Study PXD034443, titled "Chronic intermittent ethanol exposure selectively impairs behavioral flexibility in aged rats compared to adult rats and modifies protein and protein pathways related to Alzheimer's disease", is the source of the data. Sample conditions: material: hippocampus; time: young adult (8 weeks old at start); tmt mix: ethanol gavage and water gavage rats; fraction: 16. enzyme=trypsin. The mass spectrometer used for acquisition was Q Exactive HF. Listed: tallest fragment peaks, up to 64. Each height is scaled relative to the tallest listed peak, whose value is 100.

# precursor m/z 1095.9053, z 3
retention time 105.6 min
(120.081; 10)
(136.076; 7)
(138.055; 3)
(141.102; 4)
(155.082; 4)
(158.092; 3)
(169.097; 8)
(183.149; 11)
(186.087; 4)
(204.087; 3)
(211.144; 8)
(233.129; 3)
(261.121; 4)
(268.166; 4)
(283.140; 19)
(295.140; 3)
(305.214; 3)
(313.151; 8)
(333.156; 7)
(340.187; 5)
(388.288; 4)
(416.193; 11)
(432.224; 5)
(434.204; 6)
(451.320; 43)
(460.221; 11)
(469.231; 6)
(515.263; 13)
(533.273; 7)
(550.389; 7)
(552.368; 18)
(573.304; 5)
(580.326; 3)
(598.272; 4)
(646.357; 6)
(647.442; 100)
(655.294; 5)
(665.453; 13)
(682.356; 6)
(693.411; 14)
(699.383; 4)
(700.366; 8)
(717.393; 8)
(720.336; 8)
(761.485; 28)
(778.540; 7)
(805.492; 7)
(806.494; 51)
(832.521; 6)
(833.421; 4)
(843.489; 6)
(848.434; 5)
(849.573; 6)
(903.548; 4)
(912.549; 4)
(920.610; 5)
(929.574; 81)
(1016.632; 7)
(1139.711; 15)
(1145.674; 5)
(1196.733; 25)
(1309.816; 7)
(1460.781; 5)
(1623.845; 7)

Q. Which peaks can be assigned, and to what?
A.
647.442 y3+
929.574 y6+
451.320 y1+
761.485 y4+
1196.733 y9+
283.140 int PAN
1139.711 y8+
515.263 b5-H2O+
183.149 int PL-CO
416.193 b4-H2O+
460.221 int PTNF
120.081 immonium F
717.393 b7+
211.144 int PL
169.097 int PA
700.366 b7-NH3+
313.151 int PTN
720.336 int PYPTNF
136.076 immonium Y
533.273 b5+
1309.816 y10+
333.156 b3+
550.389 y2+
646.357 b6+
434.204 b4+
832.521 y5+
848.434 b8+
573.304 int PTNFL
432.224 int NFLG
186.087 b2+
261.121 int YP
155.082 int GP
912.549 y6-NH3+
141.102 int PA-CO
699.383 b7-H2O+
268.166 int LGP
305.214 cleaved tag
295.140 int PTN-H2O
158.092 a2+
233.129 int YP-CO

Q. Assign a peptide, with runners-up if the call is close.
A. NAFTVLAMMDYPYPTNFLGPLPANPVK(+304.21)
Conf.: 99%
Could also be: none close

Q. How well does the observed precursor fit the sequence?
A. From the calculated m/z, 1095.9052, an error of +0.1 ppm follows.